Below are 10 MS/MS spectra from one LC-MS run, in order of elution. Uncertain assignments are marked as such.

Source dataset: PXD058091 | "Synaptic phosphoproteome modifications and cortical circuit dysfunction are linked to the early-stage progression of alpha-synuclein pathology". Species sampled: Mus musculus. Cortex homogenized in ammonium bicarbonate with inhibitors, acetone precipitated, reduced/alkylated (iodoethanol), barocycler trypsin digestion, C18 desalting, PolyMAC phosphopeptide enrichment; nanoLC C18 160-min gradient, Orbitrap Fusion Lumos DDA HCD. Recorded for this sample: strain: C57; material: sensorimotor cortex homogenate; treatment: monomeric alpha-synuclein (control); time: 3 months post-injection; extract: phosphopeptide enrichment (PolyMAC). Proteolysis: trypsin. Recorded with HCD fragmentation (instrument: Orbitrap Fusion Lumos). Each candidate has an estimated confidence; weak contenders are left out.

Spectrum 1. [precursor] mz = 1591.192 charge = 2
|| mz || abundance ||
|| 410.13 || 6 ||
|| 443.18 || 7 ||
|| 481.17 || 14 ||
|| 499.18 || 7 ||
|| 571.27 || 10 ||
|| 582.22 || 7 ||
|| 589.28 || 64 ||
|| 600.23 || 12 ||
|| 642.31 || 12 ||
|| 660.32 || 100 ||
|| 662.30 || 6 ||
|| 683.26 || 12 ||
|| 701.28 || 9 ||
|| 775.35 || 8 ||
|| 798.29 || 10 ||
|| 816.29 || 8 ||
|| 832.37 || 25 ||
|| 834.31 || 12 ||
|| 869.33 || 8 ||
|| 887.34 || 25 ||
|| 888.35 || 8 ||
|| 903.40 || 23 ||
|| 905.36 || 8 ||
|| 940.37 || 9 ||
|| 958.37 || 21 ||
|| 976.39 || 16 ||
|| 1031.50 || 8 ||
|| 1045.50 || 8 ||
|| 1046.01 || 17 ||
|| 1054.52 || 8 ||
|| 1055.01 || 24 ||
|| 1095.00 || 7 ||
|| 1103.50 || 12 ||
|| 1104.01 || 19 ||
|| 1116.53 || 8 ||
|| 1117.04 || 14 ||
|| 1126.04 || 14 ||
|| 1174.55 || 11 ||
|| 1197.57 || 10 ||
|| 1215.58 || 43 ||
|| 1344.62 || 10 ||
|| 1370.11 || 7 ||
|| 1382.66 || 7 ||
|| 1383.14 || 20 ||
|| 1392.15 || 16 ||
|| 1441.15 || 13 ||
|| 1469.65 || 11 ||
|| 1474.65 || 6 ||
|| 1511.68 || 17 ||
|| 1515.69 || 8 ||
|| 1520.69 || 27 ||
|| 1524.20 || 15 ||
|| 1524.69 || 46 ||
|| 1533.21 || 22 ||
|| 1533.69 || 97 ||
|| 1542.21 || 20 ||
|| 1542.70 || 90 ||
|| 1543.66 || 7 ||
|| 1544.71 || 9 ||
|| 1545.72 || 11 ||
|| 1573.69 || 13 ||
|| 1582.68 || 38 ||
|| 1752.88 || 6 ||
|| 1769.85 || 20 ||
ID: EGDGSATTDAAPATS(ph)PKAEEPSKAGDAPSEEK 75% or EGDGSATTDAAPAT(ph)SPKAEEPSKAGDAPSEEK 15%
Same sequence; the site is what is uncertain.
Explained peaks for the leading candidate:
mz,ion
660.32,y6
589.28,y5
1215.58,y12
1582.68,prec-NH3^2+
832.37,y8
887.34,b10-H2O
903.40,y9
958.37,b11-H2O
1769.85,y17
1542.21,prec-H3PO4^2+
1104.01,y21^2+ isotope
976.39,b11
600.23,b7-H2O
1103.50,y21^2+
834.31,b9
642.31,y6-H2O
1174.55,y23^2+
1545.72,y15 isotope
571.27,y5-H2O
1197.57,y12-H2O
1344.62,y13
1544.71,y15
701.28,b8-H2O
816.29,b9-H2O
1031.50,y10
1054.52,y21-H3PO4^2+
775.35,y7
905.36,b10
499.18,b6-H2O
443.18,EEPS internal
1095.00,y21-NH3^2+

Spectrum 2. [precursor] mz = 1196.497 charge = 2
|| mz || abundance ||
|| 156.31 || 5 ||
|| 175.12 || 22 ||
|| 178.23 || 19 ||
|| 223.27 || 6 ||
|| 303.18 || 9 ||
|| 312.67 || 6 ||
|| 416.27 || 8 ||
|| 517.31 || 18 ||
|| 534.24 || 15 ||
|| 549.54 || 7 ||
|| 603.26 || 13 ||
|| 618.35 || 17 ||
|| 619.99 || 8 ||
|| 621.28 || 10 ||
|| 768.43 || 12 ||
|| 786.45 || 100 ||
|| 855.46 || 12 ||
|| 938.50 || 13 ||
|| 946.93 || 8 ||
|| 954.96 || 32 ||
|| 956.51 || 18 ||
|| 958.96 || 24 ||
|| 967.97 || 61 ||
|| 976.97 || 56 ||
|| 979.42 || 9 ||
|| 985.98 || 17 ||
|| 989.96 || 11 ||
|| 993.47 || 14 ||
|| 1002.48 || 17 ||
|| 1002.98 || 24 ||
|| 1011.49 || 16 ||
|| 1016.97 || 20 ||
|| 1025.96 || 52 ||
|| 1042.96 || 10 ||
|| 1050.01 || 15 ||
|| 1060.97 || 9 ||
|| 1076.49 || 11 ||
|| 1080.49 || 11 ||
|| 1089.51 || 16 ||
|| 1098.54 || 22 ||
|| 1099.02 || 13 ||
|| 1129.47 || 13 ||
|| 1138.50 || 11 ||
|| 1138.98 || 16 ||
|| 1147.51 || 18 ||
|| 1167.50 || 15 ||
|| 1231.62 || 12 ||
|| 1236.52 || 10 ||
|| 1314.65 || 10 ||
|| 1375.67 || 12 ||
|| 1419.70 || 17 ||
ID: SSS(ph)PGAGGGHSTSTSTS(ph)PATTLQR 75% or S(ph)SSPGAGGGHSTSTSTS(ph)PATTLQR 10%
Same sequence; the site is what is uncertain.
Explained peaks for the leading candidate:
mz,ion
786.45,y7
976.97,y21-H3PO4^2+
1025.96,y21^2+
175.12,y1
1016.97,y21-H2O^2+
517.31,y4
1147.51,prec-H3PO4^2+
956.51,y9-H3PO4
618.35,y5
1419.70,y14-H3PO4
1231.62,y12-H3PO4
855.46,y8-H3PO4
768.43,y7-H2O
303.18,y2
416.27,y3

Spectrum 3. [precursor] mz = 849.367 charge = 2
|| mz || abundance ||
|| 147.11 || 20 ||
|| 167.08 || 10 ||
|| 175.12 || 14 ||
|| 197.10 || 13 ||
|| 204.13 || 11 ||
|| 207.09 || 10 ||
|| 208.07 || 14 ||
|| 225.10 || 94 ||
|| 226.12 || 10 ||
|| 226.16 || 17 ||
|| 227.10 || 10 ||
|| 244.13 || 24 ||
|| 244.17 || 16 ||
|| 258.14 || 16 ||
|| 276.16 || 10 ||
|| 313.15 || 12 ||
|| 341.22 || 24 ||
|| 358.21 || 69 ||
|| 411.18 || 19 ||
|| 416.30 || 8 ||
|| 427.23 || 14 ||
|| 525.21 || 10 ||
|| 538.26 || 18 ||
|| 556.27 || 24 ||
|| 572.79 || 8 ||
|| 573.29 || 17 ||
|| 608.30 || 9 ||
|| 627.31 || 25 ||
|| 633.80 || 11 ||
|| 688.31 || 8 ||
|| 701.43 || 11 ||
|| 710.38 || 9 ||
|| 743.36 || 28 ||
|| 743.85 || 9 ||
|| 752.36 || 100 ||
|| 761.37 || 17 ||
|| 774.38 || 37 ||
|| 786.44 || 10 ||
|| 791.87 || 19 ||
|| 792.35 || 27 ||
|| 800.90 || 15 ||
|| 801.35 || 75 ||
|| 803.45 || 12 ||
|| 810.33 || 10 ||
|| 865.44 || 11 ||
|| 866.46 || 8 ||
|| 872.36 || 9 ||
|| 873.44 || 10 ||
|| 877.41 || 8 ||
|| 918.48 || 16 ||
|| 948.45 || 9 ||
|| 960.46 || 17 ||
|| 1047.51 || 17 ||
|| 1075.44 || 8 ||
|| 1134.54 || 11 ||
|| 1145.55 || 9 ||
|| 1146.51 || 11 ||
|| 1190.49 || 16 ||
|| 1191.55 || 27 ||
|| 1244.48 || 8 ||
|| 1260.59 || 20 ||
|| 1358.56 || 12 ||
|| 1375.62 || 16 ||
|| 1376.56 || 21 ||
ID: (pyro)-QTSSS(ph)PEGC(cam)GVEIKR 35% or (pyro)-QTSS(ph)SPEGC(cam)GVEIKR 25% or (pyro)-QT(ph)SSSPEGC(cam)GVEIKR 15% or (pyro)-QTS(ph)SSPEGC(cam)GVEIKR 10%
Same sequence; the site is what is uncertain.
Explained peaks for the leading candidate:
mz,ion
1047.51,y9
918.48,y8
175.12,y1
701.43,y6
416.30,y3
572.79,y10^2+

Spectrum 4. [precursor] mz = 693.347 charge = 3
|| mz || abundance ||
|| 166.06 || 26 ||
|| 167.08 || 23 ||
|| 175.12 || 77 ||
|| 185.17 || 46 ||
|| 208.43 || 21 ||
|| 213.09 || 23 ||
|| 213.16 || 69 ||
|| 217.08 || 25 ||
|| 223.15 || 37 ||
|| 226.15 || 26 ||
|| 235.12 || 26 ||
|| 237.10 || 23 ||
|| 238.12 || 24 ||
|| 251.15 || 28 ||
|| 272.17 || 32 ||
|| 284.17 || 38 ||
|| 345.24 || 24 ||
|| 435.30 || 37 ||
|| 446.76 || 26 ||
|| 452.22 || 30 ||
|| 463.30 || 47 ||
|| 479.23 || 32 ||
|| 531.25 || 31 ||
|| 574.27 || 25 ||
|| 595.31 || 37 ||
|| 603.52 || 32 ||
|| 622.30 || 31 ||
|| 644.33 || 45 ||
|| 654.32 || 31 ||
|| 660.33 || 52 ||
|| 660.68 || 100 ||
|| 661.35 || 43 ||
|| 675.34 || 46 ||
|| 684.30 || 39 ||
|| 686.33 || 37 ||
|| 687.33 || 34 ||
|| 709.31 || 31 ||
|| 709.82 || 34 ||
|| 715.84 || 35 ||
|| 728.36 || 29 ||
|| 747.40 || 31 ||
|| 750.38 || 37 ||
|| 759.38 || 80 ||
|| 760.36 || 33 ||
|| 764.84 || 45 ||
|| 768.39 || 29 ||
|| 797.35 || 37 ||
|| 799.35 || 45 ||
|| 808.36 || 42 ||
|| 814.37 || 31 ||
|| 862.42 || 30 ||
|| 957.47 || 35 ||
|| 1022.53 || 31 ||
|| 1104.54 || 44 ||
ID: VILHPTPNS(ph)PKQSEWHK 90%
Modifications: phosphorylation on S9
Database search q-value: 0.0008
Explained peaks:
mz,ion
660.68,prec-H3PO4^3+
759.38,y13-H3PO4^2+
213.16,b2
660.33,y11-H3PO4^2+
463.30,b4
185.17,a2
799.35,y13-H2O^2+
808.36,y13^2+
284.17,y2
686.33,y5
797.35,y6-NH3
435.30,a4
957.47,b16-H2O^2+
709.82,y11^2+ isotope
709.31,y11^2+
814.37,y6

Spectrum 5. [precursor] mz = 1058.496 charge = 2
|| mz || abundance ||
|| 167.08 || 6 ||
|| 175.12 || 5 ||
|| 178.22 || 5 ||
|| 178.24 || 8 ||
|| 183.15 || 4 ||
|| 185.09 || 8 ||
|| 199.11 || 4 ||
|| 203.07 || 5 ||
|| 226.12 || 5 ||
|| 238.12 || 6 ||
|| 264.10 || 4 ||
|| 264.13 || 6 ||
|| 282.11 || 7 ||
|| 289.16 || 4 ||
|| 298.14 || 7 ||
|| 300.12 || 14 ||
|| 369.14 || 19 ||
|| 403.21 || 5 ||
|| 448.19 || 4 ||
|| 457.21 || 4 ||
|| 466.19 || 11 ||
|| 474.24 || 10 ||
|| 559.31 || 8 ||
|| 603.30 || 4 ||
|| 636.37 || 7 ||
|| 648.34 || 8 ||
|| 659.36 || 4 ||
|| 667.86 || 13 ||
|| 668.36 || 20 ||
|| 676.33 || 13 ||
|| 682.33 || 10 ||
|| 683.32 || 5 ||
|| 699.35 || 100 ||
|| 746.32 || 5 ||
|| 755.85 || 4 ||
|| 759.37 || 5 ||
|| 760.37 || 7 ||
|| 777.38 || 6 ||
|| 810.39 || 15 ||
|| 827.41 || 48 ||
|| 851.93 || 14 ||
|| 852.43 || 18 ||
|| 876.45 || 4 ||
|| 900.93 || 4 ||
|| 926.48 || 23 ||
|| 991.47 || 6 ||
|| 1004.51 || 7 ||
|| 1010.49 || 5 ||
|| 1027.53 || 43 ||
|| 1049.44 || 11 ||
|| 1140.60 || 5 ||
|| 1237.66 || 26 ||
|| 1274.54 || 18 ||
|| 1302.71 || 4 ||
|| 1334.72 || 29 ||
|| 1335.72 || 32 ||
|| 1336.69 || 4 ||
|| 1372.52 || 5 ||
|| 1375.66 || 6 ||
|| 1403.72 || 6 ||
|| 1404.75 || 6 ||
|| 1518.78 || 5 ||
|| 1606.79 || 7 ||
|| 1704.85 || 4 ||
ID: DSLPSDS(ph)PPITVQPQANNR 95%
Modifications: phosphorylation on S7
Explained peaks:
mz,ion
699.35,y6
827.41,y7
1027.53,y9
1335.72,y12 isotope
1334.72,y12
1237.66,y11
926.48,y8
668.36,y12^2+ isotope
852.43,y16-H3PO4^2+ isotope
810.39,y7-NH3
851.93,y16-H3PO4^2+
300.12,PSD internal
667.86,y12^2+
474.24,y4
682.33,y6-NH3
185.09,PS internal
282.11,PSD-H2O internal
298.14,b3-H2O
636.37,PPITVQ internal
991.47,b10-H3PO4
167.08,PS-H2O internal
226.12,QP internal
203.07,b2
175.12,y1
403.21,y3
900.93,y16^2+
457.21,y4-NH3
289.16,y2

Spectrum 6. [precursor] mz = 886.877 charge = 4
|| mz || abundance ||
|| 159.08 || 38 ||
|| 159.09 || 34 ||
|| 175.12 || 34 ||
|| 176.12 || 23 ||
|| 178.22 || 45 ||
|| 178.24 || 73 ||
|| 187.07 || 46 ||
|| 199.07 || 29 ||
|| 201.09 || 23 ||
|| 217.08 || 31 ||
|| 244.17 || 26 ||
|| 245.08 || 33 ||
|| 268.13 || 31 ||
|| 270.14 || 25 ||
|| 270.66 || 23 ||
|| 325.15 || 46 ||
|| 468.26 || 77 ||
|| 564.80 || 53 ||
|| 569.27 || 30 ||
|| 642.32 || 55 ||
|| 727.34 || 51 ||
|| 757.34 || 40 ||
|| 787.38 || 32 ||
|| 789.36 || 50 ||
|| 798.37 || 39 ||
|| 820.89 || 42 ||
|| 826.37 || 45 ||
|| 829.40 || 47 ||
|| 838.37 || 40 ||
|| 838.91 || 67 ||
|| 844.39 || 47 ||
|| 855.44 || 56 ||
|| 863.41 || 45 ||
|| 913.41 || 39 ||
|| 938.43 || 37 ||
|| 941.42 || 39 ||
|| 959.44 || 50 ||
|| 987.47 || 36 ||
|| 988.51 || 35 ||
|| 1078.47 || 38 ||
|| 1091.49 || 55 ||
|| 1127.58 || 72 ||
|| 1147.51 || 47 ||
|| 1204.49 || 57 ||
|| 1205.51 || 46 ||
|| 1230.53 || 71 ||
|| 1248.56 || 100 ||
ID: GEGSSSLHASSFTPGTS(ph)PTSVSSLDEDSDSSPSHK 50% or GEGSSSLHASSFTPGT(ph)SPTSVSSLDEDSDSSPSHK 10% or GEGSSSLHASSFTPGTSPTS(ph)VSSLDEDSDSSPSHK 10% or GEGSSSLHASSFTPGTSPTSVS(ph)SLDEDSDSSPSHK 5%
Same sequence; the site is what is uncertain.
Explained peaks for the leading candidate:
mz,ion
1248.56,b13
468.26,y4
1230.53,b13-H2O
642.32,y6
844.39,y8
1147.51,b12
187.07,b2
826.37,b9
757.34,y7
913.41,b10
159.08,a2

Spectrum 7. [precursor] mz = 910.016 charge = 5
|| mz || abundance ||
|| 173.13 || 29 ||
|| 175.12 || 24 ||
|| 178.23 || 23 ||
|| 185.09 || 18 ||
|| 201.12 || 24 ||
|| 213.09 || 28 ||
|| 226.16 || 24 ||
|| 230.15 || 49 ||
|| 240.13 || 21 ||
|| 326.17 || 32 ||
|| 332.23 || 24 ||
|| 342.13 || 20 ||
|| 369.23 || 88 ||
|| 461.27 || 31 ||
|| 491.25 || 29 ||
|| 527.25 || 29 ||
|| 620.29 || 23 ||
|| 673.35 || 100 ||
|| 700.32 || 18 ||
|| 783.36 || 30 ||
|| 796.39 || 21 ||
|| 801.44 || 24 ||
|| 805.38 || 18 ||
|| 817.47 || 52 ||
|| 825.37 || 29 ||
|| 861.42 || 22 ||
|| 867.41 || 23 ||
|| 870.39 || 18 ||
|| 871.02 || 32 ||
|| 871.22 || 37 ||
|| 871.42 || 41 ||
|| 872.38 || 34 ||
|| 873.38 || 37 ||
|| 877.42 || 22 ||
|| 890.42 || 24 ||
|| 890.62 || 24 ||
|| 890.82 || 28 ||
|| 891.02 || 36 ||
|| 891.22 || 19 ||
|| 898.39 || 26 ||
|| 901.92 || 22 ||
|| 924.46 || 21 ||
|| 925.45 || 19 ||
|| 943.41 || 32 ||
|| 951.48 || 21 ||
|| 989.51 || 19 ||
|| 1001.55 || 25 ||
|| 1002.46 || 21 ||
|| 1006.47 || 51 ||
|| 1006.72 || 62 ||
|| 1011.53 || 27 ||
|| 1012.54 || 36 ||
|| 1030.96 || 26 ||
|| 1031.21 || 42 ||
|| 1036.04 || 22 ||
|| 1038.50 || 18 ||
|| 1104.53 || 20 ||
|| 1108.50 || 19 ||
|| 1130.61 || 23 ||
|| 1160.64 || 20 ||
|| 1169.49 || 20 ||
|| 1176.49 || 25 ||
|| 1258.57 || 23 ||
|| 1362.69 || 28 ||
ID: VTKPDLVHQEAVDKEES(ph)YESSGEHES(ph)LTMESLKPDEGKK 10% or VTKPDLVHQEAVDKEES(ph)YES(ph)SGEHESLTMESLKPDEGKK 10% or VTKPDLVHQEAVDKEES(ph)YESS(ph)GEHESLTMESLKPDEGKK 5% or VTKPDLVHQEAVDKEESYES(ph)SGEHES(ph)LTMESLKPDEGKK 5%
Same sequence; the site is what is uncertain.
Explained peaks for the leading candidate:
mz,ion
673.35,y6
891.02,prec-H3PO4^5+ 3rd isotope
461.27,y4
173.13,a2
1362.69,y12
890.82,prec-H3PO4^5+ 2nd isotope
201.12,b2
890.62,prec-H3PO4^5+ isotope
890.42,prec-H3PO4^5+
801.44,y7
332.23,y3
1130.61,y10

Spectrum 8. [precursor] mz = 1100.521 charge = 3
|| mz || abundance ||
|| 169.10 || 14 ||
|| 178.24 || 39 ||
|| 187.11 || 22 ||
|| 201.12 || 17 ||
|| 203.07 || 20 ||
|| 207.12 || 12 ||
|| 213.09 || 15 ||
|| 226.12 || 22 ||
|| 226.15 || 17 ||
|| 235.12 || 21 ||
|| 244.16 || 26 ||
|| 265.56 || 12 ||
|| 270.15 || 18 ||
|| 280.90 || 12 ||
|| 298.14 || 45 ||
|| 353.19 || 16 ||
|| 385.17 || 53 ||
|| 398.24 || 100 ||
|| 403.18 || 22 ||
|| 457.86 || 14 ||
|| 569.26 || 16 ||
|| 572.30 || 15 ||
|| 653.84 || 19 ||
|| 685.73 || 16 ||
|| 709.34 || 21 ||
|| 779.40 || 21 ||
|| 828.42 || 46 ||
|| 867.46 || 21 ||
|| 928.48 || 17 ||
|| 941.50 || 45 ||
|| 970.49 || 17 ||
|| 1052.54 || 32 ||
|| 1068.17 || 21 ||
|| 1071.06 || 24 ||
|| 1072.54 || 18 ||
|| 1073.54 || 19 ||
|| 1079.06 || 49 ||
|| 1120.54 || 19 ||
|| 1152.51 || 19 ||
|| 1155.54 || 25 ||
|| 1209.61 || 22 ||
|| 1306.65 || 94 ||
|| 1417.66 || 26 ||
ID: DSLSVSSNDAS(ph)PPASVASLQPHMIGAQSSPGPK 60% or DSLSVSS(ph)NDASPPASVASLQPHMIGAQSSPGPK 20% or DSLSVS(ph)SNDASPPASVASLQPHMIGAQSSPGPK 10%
Same sequence; the site is what is uncertain.
Explained peaks for the leading candidate:
mz,ion
398.24,y4
1306.65,y13
385.17,b4-H2O
1079.06,y22^2+
828.42,y9
298.14,b3-H2O
941.50,y10
244.16,y2
1417.66,y14-NH3
403.18,b4
226.12,QP internal
187.11,SV internal
1209.61,y12
235.12,PH internal
709.34,y14-NH3^2+
203.07,b2
653.84,y13^2+
1073.54,y11 isotope
1072.54,y11
226.15,y2-H2O
201.12,SL internal
572.30,y6
169.10,PA internal
207.12,PH-CO internal

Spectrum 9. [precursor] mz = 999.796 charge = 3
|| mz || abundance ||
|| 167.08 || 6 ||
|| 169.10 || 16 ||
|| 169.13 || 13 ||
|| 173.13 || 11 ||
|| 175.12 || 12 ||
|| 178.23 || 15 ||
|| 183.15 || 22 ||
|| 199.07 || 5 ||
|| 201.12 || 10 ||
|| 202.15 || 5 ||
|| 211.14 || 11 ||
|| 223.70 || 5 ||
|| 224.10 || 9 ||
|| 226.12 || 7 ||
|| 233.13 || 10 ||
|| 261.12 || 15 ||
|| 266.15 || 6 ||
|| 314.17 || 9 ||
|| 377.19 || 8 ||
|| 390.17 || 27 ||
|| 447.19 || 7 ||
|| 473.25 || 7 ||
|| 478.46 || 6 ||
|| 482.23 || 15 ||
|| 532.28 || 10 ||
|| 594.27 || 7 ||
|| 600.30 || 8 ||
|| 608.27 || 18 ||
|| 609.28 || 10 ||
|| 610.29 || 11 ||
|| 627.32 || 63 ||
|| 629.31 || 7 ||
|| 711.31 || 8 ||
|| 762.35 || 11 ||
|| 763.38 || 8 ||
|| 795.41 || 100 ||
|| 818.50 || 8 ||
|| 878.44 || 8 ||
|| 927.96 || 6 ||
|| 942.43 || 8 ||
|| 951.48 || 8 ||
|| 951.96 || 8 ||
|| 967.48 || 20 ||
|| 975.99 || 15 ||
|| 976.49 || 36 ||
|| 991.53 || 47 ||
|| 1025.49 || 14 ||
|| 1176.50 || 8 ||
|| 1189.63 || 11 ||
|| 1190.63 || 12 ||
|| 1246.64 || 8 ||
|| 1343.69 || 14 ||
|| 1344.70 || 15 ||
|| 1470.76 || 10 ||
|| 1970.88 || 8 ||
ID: EGYPLPYEPPATDGS(ph)PGPTPVPAPGPGSGR 75% or EGYPLPYEPPAT(ph)DGSPGPTPVPAPGPGSGR 10%
Same sequence; the site is what is uncertain.
Explained peaks for the leading candidate:
mz,ion
795.41,y9
627.32,y7
991.53,y11
390.17,PYE internal
482.23,PPATD internal
1344.70,y15 isotope
975.99,y22-H3PO4^2+
1343.69,y15
1190.63,y13 isotope
175.12,y1
610.29,y7-NH3
1189.63,y13
314.17,y7^2+
1246.64,y14
600.30,PLPYE internal
226.12,APG internal
473.25,y5
447.19,b4
266.15,PPA internal

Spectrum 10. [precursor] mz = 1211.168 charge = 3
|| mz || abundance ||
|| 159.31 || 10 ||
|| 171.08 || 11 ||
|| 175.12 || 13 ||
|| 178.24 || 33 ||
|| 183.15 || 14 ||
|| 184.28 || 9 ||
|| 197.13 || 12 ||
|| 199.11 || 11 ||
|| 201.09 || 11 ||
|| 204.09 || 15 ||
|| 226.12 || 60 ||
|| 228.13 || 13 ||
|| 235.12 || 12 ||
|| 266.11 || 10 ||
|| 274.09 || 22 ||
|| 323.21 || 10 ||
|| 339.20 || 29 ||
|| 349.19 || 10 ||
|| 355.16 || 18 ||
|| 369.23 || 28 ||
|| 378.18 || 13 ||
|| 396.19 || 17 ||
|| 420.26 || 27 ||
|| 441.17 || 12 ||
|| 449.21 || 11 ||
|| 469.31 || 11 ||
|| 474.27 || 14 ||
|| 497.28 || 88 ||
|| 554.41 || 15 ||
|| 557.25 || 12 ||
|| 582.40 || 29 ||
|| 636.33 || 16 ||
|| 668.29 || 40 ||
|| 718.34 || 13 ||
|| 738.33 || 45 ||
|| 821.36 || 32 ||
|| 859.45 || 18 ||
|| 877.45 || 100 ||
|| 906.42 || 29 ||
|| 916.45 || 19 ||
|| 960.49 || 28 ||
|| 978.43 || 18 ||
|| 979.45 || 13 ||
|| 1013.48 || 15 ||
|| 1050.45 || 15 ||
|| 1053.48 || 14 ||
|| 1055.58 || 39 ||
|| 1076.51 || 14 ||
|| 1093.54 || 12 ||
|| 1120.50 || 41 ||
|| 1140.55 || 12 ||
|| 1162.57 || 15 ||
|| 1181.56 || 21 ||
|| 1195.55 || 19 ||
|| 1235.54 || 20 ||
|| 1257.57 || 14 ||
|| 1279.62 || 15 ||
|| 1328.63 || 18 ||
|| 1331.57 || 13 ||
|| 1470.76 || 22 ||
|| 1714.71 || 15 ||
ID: KLGGLLPAGGENGPEAT(ph)DVS(ph)DEDEAAEMEDEAVR 60%
Explained peaks:
mz,ion
497.28,b11^2+
1120.50,y10
582.40,b6
339.20,b4-NH3
978.43,y8
554.41,a6
474.27,y4
718.34,y6
175.12,y1
469.31,b5